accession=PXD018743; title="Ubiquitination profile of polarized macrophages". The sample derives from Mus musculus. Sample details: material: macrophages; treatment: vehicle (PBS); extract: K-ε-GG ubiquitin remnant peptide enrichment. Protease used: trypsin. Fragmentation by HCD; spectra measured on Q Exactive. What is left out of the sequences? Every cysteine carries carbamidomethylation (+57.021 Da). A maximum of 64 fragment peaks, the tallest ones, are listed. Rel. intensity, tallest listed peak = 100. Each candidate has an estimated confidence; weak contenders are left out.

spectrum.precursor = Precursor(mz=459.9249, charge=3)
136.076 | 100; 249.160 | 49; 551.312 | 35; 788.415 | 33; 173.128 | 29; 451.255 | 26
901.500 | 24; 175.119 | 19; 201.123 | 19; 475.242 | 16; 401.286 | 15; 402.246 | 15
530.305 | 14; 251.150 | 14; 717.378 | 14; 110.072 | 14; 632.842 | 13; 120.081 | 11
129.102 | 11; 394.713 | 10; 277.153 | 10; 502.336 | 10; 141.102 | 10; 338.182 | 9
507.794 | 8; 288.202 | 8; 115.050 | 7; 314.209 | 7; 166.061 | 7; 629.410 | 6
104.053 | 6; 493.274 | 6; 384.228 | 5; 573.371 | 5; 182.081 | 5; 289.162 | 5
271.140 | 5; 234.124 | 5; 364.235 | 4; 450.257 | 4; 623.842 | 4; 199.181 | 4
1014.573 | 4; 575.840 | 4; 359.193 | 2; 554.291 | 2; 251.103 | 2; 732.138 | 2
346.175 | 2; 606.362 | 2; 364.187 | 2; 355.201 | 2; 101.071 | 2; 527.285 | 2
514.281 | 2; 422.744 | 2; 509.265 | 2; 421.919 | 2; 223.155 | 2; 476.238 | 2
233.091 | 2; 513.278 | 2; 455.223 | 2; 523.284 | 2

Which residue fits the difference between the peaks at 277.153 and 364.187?
The peaks are 87.034 apart, matching serine (S) with residue mass 87.032.

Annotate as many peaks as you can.
110.072 -> imm H; 136.076 -> imm Y; 173.128 -> internal SL-CO; 175.119 -> y1; 201.123 -> internal SL; 233.091 -> internal YS-H2O; 249.160 -> a2; 251.103 -> internal YS; 277.153 -> b2; 314.209 -> internal SLL; 338.182 -> y2; 346.175 -> b3-H2O; 359.193 -> y4^2+; 364.187 -> b3; 394.713 -> y5^2+; 451.255 -> y6^2+; 475.242 -> y3; 507.794 -> y7^2+; 551.312 -> y8^2+; 623.842 -> y9-H2O^2+; 632.842 -> y9^2+; 717.378 -> y4; 788.415 -> y5; 901.500 -> y6

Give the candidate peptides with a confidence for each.
LYSLLAK(gg)HYR [firm, 99%]

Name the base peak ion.
m/z 136.076, ion imm Y, the immonium ion of tyrosine.

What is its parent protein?
ADP-ribosylhydrolase ARH1 (Adprh, P54923), residues 84 to 93.

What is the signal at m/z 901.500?
The ion y6 accounts for m/z 901.500: the last 6 residues (LAKHYR), charge 1+.